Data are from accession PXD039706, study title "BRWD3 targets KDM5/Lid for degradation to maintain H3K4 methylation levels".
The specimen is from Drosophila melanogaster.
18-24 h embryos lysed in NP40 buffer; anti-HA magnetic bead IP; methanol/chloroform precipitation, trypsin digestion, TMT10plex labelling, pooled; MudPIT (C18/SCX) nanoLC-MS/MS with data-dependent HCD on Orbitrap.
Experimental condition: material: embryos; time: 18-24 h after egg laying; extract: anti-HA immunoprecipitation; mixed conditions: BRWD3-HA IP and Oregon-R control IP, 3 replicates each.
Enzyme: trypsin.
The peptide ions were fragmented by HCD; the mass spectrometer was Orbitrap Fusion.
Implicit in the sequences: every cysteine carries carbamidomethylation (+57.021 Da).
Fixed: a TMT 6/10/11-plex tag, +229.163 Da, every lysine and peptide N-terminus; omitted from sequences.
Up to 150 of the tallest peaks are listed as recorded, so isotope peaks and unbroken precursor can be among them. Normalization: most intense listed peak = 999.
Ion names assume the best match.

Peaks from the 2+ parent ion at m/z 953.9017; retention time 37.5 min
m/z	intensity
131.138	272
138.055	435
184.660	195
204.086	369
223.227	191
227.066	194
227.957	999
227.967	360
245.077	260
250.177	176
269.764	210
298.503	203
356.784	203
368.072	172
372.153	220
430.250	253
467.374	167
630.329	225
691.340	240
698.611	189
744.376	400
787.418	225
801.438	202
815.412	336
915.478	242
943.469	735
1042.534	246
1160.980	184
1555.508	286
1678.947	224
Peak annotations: 430.250 = b2 +AE; 630.329 = b4 +AE; 744.376 = b5 +N; 815.412 = b6 +A; 943.469 = b7 +Q; 1042.534 = b8 +V; 245.077 = y2-H2O; 787.418 = a6; 915.478 = a7; 131.138 = reporter
Proposed peptide: AEAENAQVAGDDDEED 90%
Monoisotopic mass: 1905.7915 Da; Precursor error: -1.4 ppm; Backbone bonds with an ion: 6 of 15; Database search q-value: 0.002; From protein: Eukaryotic translation initiation factor 2 subunit 1 (eIF2alpha, P41374); Taxon: Drosophila melanogaster; Observed mass: 1905.789 Da; Order not fixed by the main ion series: A1-E2, A3-E4, A9-D16